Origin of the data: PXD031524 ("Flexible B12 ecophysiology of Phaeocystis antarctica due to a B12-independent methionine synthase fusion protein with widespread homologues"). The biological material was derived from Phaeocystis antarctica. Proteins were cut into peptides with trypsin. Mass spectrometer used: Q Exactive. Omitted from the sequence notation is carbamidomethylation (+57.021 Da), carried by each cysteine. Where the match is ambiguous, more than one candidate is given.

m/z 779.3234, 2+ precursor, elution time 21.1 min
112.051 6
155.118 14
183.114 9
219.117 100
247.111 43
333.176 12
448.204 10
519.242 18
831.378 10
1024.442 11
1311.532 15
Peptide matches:
1. M[+15.9949]VAAAPCAMDM[+15.9949]TEK, doubtful, 30%
2. M[+15.9949]VAAAPCAM[+15.9949]DMTEK, doubtful, 30%
3. something unlisted, tentative, 40%
The peaks do not settle the modification site.
Ions assigned (first sequence): 183.114 b2-CH4SO; 219.117 a2; 247.111 b2; 1311.532 y12